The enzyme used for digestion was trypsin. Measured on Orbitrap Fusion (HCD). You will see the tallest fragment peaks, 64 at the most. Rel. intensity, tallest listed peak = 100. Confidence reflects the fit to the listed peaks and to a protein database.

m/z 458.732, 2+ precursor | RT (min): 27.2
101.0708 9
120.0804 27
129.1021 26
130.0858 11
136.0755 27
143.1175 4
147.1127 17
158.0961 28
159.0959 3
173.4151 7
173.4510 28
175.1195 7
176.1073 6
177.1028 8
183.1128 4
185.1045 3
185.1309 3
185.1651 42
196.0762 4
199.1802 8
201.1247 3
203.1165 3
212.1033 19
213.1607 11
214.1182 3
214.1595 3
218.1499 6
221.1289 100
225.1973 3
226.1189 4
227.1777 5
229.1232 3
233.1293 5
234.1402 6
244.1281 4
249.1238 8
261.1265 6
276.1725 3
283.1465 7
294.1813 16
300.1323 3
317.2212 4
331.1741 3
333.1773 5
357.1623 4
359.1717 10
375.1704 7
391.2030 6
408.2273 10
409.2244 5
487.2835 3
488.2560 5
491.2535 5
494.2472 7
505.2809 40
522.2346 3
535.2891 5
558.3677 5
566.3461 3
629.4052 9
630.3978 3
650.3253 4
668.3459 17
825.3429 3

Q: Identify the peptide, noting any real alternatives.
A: TFYPNFK
Est. probability: 99%
Next best: none close

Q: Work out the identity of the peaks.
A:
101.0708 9 ?
120.0804 27 Imm-F
129.1021 26 y1-H2O
130.0858 11 y1-NH3
136.0755 27 Imm-Y
143.1175 4 ?
147.1127 17 y1
158.0961 28 ?
159.0959 3 ?
173.4151 7 ?
173.4510 28 ?
175.1195 7 ?
176.1073 6 ?
177.1028 8 ?
183.1128 4 ?
185.1045 3 ?
185.1309 3 ?
185.1651 42 ?
196.0762 4 ?
199.1802 8 ?
201.1247 3 ?
203.1165 3 ?
212.1033 19 internal-PN
213.1607 11 ?
214.1182 3 ?
214.1595 3 ?
218.1499 6 ?
221.1289 100 a2
225.1973 3 ?
226.1189 4 ?
227.1777 5 ?
229.1232 3 ?
233.1293 5 internal-YP-CO
234.1402 6 ?
244.1281 4 ?
249.1238 8 b2
261.1265 6 internal-YP
276.1725 3 y2-H2O
283.1465 7 ?
294.1813 16 y2
300.1323 3 ?
317.2212 4 ?
331.1741 3 ?
333.1773 5 ?
357.1623 4 ?
359.1717 10 internal-PNF
375.1704 7 internal-YPN
391.2030 6 y3-NH3
408.2273 10 y3
409.2244 5 ?
487.2835 3 ?
488.2560 5 y4-NH3
491.2535 5 ?
494.2472 7 ?
505.2809 40 y4
522.2346 3 internal-FYPN
535.2891 5 ?
558.3677 5 ?
566.3461 3 ?
629.4052 9 ?
630.3978 3 ?
650.3253 4 ?
668.3459 17 y5
825.3429 3 ?